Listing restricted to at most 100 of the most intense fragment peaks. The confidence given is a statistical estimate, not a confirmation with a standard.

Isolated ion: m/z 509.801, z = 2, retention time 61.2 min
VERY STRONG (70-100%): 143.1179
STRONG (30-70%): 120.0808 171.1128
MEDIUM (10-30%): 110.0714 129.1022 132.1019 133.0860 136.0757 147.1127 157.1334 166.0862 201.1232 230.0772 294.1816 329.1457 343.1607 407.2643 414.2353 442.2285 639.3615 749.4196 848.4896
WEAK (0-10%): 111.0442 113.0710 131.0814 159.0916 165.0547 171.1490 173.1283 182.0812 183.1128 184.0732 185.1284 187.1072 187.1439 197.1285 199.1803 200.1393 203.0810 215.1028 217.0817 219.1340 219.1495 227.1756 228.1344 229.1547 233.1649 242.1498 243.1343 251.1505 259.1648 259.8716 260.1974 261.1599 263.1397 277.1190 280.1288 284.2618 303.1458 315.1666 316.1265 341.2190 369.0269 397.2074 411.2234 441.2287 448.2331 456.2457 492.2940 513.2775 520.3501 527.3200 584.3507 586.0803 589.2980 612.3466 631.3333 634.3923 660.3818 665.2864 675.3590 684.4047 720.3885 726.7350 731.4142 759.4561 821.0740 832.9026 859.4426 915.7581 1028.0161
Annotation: y1 at 147.11, y2 at 294.18, y3 at 407.26, y4 at 520.35, y5 at 634.39, y6 at 749.42, y7 at 848.49, b2 at 171.11, y1-H2O at 129.10, y6-H2O at 731.41, a2 at 143.12, int VDN at 329.15, int NLL at 341.22, int DNL at 343.16, int VDNL at 442.23, int DNLL at 456.25, imm. F at 120.08
Matches:
- AVVDNLLFK | 0.99
Chemical formula: C48H79N11O13; Calculated mass: 1017.5859 Da; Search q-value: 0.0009; Species: Homo sapiens; Residues whose order the peaks leave open: A1-V2

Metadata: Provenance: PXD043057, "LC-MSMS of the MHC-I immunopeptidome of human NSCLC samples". Taxonomy: Homo sapiens. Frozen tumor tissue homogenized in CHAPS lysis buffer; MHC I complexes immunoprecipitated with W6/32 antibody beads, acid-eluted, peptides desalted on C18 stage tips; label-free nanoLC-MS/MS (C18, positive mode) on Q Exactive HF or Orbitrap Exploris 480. Recorded for this sample: material: lung tumor tissue; clinical group: non-small cell lung carcinoma; extract: MHC class I immunoprecipitation (W6/32), eluted peptides. Note that the peptides were measured with no protease digestion.